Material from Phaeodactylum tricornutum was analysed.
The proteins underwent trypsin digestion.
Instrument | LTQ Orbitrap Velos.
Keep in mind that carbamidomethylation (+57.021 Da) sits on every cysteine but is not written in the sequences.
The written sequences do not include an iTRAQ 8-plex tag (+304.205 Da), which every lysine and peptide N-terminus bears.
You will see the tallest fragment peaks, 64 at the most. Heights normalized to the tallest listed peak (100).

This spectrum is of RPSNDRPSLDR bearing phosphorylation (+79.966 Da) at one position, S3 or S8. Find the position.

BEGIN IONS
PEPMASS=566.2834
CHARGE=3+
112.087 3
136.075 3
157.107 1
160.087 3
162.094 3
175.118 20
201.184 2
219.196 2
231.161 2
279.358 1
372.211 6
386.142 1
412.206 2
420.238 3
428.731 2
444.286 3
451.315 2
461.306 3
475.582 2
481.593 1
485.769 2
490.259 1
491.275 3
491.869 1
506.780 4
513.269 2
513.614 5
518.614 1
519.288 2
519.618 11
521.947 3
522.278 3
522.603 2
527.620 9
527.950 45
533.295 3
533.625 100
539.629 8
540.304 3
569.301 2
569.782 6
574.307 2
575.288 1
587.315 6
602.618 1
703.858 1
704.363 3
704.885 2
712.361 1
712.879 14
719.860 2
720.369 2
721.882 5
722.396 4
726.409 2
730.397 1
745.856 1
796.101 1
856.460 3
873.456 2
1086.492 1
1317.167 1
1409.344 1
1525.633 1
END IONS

There is a fit between y6^2 at 372.211, y4 at 490.259 and y5 at 587.315 and S3, and none between y6^2 at 372.211, y4 at 490.259 and y5 at 587.315 and S8. S3 bears the modification, and the peptide is RPS(+79.97)NDRPSLDR.

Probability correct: 99%
Fragment annotation:
imm(R-NH3): 112.087
y1-H2O: 157.107
y1: 175.118
b1^2: 231.161
y6^2: 372.211
b5-H3PO4^2: 428.731
b1: 461.306
y4: 490.259
b6-H3PO4^2: 506.780
precursor-H3PO4^3: 533.625
y5-H2O: 569.301
y10-H3PO4^2: 569.782
y5: 587.315
b9^2: 704.363
b10-H3PO4^2: 712.879
b5-H3PO4: 856.460